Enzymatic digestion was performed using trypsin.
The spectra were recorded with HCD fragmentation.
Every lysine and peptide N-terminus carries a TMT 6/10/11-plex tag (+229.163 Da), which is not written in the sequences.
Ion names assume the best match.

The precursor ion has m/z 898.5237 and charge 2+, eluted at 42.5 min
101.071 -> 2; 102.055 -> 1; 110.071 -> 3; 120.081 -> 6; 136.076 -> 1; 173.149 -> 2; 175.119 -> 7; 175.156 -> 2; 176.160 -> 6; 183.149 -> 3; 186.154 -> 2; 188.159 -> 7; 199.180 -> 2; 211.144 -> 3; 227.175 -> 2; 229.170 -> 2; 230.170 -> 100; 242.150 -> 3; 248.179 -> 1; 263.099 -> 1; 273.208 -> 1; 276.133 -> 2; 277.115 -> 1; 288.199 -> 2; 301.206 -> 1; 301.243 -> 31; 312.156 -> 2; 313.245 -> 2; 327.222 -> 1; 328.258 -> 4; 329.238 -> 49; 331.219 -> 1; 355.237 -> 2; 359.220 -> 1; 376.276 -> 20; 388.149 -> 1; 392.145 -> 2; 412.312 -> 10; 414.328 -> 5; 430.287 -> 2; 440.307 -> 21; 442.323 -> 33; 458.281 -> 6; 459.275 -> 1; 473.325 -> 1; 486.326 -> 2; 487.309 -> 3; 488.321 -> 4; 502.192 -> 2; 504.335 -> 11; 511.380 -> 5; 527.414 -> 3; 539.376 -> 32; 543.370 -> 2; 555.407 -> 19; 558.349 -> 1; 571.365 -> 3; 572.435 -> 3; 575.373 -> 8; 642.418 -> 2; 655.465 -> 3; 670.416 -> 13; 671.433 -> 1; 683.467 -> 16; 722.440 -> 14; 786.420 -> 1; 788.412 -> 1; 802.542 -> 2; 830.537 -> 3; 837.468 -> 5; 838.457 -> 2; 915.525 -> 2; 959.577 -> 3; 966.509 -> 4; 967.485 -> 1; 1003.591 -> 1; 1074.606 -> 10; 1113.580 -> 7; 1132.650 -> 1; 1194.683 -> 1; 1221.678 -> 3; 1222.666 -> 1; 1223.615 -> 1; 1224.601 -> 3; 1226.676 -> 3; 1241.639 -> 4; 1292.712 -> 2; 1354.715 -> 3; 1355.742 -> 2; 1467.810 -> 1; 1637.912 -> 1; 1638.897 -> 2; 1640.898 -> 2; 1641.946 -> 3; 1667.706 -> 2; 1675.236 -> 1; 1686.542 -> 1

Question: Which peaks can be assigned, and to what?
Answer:
376.28  y1+ +K
504.34  y2+ +Q
575.37  y3+ +A
722.44  y4+ +F
837.47  y5+ +D
966.51  y6+ +E
1113.58  y7+ +F
1241.64  y8+ +Q
1354.72  y9+ +L
1467.81  y10+ +L
329.24  b1+ +V
442.32  b2+ +L
555.41  b3+ +L
683.47  b4+ +Q
830.54  b5+ +F
959.58  b6+ +E
1074.61  b7+ +D
1221.68  b8+ +F
1292.71  b9+ +A
486.33  y2-H2O+
487.31  y2-NH3+
558.35  y3-NH3+
1224.60  y8-NH3+
301.24  a1+
414.33  a2+
527.41  a3+
802.54  a5+
199.18  internal-LL-CO
227.18  internal-LL
242.15  internal-LQ
276.13  internal-QF
355.24  internal-LLQ
392.15  internal-FED
101.07  imm(Q)
102.06  imm(E)
120.08  imm(F)
230.17  cleaved tag

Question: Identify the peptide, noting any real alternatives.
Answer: VLLQFEDFAQK, confident

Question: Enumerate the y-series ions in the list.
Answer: y1, y2, y3, y4, y5, y6, y7, y8, y9 and y10.